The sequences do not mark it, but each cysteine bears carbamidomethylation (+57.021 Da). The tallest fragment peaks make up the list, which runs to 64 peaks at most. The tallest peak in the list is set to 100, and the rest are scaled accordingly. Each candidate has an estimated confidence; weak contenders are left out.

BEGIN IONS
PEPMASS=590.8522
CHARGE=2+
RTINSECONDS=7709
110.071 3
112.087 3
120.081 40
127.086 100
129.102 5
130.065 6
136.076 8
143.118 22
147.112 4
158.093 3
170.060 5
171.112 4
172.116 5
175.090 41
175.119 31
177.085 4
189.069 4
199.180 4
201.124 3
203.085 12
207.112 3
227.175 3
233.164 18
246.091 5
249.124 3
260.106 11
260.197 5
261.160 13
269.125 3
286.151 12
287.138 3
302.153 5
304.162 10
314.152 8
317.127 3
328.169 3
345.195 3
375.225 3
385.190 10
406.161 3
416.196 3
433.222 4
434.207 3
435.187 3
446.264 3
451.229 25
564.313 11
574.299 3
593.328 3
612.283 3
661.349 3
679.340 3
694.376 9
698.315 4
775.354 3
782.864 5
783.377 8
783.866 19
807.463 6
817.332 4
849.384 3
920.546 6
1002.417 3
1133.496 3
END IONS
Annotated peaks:
- y1 +K, 147.112
- y2 +L, 260.197
- y3 +D, 375.225
- y4 +A, 446.264
- y5 +F, 593.328
- y6 +T, 694.376
- y7 +L, 807.463
- y8 +L, 920.546
- b2 +FL, 261.160
- y1-H2O, 129.102
- a2, 233.164
- imm(F), 120.081
Rank 1: FLLLTFADLK
P(correct): 0.99
Runners-up: n/a
Mods: none
Intensity explained: 20%

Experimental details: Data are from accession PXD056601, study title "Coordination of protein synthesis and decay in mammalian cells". This sample is of Mus musculus origin. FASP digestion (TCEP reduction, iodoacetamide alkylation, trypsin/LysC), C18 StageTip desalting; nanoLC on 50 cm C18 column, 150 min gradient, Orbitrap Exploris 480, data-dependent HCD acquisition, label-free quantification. Digestion protease: trypsin. Instrument = Orbitrap Exploris 480; fragmentation = HCD.